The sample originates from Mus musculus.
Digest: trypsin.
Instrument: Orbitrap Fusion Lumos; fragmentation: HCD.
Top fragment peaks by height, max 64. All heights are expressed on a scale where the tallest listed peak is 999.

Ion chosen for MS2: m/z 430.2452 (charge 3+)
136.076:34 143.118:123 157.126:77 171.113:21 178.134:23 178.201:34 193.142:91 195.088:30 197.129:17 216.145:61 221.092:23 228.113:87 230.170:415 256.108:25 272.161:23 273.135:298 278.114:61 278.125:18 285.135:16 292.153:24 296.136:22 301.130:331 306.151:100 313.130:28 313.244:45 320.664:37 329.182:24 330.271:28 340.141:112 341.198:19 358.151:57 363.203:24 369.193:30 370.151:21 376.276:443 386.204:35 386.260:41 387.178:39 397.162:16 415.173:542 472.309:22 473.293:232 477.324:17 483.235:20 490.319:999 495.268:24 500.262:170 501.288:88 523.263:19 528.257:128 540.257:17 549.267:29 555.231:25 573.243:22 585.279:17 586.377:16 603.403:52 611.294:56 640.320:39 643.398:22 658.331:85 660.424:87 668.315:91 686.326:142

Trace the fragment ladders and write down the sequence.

With a charge of 3+, the precursor at m/z 430.2452 amounts to 1287.714 Da as a neutral molecule.

Reading the y ions from the C-terminus, with water plus a proton (19.018) as the start:
y1 376.276: +357.258 = K(+229.16)
y2 490.319: +114.043 = N
y3 603.403: +113.084 = L/I
y4 660.424: +57.021 = G
What is left from the last y ion to MH+: 628.30 = an unread stretch

Here is the b series, read from the N-terminus and starting from a proton (1.007):
b2 301.130: +300.123 = a gap, perhaps H + Y, or N + W
b3 358.151: +57.021 = G
b4 415.173: +57.022 = G
b5 528.257: +113.084 = L/I
b7 686.326: +158.069 = a gap, perhaps A + S, or G + T
Going from the last b ion to the whole peptide (MH+ minus water): 584.38 = an unread stretch

The complement of y 660.424 lies 101.05 from b 528.257: T

From these steps alone: (300.123 Da)GGLTGLNK(+229.16). Mass does not tell L from I, so L stands for either.

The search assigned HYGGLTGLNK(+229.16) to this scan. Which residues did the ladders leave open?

300.123 = HY (calculated 300.122)
Whole peptide: calculated 1287.714 Da, measured 1287.714.

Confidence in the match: confident
Marked peaks: {"376.276": "y_1", "490.319": "y_2", "603.403": "y_3", "660.424": "y_4", "301.130": "b_2", "358.151": "b_3", "415.173": "b_4", "528.257": "b_5", "686.326": "b_7", "472.309": "y_2-H2O", "473.293": "y_2-NH3", "586.377": "y_3-NH3", "643.398": "y_4-NH3", "340.141": "b_3-H2O", "397.162": "b_4-H2O", "611.294": "b_6-H2O", "306.151": "b_6-H2O++", "668.315": "b_7-H2O", "273.135": "a_2", "387.178": "a_4", "500.262": "a_5", "658.331": "a_7", "143.118": "internal GL-CO", "171.113": "internal GL", "221.092": "internal YG", "272.161": "internal GLT", "278.114": "internal YGG", "329.182": "internal GGLT", "386.204": "internal TGLN", "136.076": "imm. Y", "230.170": "whole tag"}